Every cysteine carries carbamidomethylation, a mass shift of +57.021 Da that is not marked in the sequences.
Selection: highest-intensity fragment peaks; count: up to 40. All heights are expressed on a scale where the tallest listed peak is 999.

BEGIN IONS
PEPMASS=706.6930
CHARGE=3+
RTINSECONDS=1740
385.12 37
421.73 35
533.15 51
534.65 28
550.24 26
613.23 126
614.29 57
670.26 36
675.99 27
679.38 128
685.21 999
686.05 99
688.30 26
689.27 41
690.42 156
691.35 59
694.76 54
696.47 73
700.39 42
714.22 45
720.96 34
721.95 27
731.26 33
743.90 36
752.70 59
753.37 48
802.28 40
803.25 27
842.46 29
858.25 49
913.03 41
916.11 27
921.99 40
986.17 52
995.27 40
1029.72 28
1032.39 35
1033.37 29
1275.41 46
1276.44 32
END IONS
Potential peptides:
1. IRDQM[Oxidation]AATEQDKTPLQQK isolated at M+1 - good, 90%
Mods: oxidation on M5
Calculated mass: 2116.0583 Da
Bonds covered: 6 of 17
Observed mass: 2117.057 Da (M+1 peak)
Assigned peaks: {"685.21": "y12-H2O++ or y12-NH3++", "613.23": "y5", "752.70": "b13++", "614.29": "y5 M+1", "1275.41": "b11", "921.99": "b16++", "802.28": "b7", "1032.39": "b9", "421.73": "y7++", "731.26": "b6", "1276.44": "b11 M+1", "1033.37": "b9 M+1", "842.46": "y7"}

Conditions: Digestion enzyme: trypsin. Fragmented by CID. Expect fragment mass errors of up to 0.5 m/z.